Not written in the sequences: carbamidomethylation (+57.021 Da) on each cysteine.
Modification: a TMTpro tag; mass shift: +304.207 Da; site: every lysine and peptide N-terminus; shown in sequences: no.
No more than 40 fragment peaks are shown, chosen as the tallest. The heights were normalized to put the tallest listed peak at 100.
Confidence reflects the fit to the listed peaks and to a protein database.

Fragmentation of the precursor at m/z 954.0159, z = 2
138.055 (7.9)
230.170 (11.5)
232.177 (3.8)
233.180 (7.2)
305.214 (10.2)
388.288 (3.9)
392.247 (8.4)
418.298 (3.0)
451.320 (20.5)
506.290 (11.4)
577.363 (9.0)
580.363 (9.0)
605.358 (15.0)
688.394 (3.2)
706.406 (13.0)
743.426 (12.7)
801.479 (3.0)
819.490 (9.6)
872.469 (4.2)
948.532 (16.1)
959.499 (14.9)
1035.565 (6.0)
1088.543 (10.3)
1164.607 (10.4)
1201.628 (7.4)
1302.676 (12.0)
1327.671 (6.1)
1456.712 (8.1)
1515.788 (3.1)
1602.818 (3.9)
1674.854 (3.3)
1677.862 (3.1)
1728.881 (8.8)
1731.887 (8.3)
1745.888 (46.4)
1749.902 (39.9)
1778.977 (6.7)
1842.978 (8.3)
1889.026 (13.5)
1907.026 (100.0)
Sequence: SNVTLESEYEK
How sure: 99%
Runners-up: none in contention
Chemical formula: C71[13C]14H137N15[15N]4O29
Protein: Cytochrome c oxidase assembly protein COX16 homolog, mitochondrial (LOC103056079, A0A9F2WAH8)
What each peak is: {"tag ion": 305.214, "b1": 392.247, "y1": 451.320, "b2": 506.290, "a3": 577.363, "y2": 580.363, "b3": 605.358, "b4-H2O": 688.394, "b4": 706.406, "y3": 743.426, "b5-H2O": 801.479, "b5": 819.490, "y4": 872.469, "b6": 948.532, "y5": 959.499, "b7": 1035.565, "y6": 1088.543, "b8": 1164.607, "y7": 1201.628, "y8": 1302.676, "b9": 1327.671, "b10": 1456.712, "y10": 1515.788, "p": 1907.026}

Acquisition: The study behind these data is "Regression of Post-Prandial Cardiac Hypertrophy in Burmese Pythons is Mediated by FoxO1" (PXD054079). The sample derives from Python bivittatus. Ventricle lysed in SDS buffer, reduced/alkylated, SP3 digestion with Lys-C/trypsin, TMTpro 16-plex labelling, high-pH reversed-phase fractionation into 12 fractions, nano C18 LC on Q Exactive HF-X, HCD MS2 data-dependent top-15. Sample details: material: heart ventricle tissue; mixed: pooled feeding timepoints (TMT multiplex). Digestion was done with trypsin. Analysis was carried out on Q Exactive HF-X. These are deconvoluted peaks, so an ion of higher charge, the precursor included, can appear at its 1+ m/z.